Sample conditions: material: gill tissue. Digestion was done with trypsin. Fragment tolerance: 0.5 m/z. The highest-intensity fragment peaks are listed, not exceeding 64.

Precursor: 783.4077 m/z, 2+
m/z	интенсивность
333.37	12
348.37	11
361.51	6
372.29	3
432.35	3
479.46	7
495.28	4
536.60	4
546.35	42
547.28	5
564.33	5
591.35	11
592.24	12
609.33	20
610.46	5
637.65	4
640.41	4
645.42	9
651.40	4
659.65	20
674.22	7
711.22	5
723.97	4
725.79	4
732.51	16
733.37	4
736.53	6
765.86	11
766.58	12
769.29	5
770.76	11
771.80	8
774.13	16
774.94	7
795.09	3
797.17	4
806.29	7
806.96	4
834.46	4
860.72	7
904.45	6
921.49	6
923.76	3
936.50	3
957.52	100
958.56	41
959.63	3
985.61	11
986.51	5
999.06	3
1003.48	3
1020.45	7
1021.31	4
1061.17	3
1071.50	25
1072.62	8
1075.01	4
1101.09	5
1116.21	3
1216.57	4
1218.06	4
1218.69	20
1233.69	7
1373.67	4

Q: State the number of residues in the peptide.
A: Residues: 14.

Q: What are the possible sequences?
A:
- TFVFNPQSVNVGTR 0.99

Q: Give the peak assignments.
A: 333.37 y(3)+, 432.35 y(4)+, 546.35 y(5)+, 645.42 y(6)+, 732.51 y(7)+, 957.52 y(9)+, 479.46 y(9)++, 1071.50 y(10)+, 1218.69 y(11)+, 659.65 y(12)++, 348.37 b(3)+, 495.28 b(4)+, 609.33 b(5)+, 834.46 b(7)+, 921.49 b(8)+, 1020.45 b(9)+, 1233.69 b(11)+, 591.35 b(5)-H2O+, 592.24 b(5)-NH3+, 904.45 b(8)-NH3+, 1003.48 b(9)-NH3+, 1216.57 b(11)-NH3+, 1373.67 b(13)-H2O+, 547.28 y(5)+ isotope, 610.46 b(5)+ isotope, 733.37 y(7)+ isotope, 958.56 y(9)+ isotope, 1021.31 b(9)+ isotope, 1072.62 y(10)+ isotope